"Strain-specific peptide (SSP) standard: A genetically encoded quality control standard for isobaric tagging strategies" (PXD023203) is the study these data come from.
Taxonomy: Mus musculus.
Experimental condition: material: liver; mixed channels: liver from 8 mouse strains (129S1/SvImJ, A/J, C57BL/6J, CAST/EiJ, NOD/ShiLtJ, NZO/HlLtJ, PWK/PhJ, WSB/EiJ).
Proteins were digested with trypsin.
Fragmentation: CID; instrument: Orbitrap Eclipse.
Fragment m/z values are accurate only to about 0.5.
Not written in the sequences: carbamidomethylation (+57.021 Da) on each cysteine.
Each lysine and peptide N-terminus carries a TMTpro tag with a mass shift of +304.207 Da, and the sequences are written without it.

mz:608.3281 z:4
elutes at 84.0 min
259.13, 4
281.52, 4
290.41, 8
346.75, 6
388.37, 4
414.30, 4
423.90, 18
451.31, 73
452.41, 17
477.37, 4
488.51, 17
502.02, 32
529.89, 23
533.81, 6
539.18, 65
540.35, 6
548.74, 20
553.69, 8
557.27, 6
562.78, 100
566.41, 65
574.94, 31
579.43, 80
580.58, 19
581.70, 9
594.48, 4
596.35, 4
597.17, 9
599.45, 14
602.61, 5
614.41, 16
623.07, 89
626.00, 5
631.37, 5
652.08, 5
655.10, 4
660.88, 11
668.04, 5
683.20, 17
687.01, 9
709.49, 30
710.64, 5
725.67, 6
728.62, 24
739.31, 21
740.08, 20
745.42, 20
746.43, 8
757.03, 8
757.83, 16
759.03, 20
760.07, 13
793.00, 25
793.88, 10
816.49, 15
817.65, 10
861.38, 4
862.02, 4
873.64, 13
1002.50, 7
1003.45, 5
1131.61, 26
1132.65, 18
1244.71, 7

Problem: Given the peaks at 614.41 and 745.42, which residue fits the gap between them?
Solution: Here the gap is 131.01, a match for methionine (M) with its residue mass of 131.04.

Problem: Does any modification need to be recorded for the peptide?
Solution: Modifications to report: none.

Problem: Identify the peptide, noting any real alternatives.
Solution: FSAVHEFQNLHAMYK (prob. 99%)

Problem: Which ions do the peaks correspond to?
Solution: b5^2 = 423.90; y1 = 451.31; y1 isotope = 452.41; y5^2 = 477.37; b6^2 = 488.51; y6^2 = 533.81; b11^3 or b2 = 539.18; b12^3 = 562.78; y11^3 = 574.94; y2-H2O = 596.35; y2 = 614.41; b9^2 = 683.20; b4 = 709.49; b4 isotope = 710.64; y9^2 = 728.62; b10^2 = 739.31; y3 = 745.42; y3 isotope = 746.43; y10^2 = 793.00; y4 = 816.49; y4 isotope = 817.65; y11^2 = 861.38

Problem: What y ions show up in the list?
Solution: y1, y2, y3, y4, y5, y6, y9, y10 and y11.

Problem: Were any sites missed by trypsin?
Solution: Zero missed sites.

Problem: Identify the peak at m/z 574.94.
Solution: What appears at m/z 574.94 is y11^3, namely the last 11 residues (HEFQNLHAMYK), charge 3+.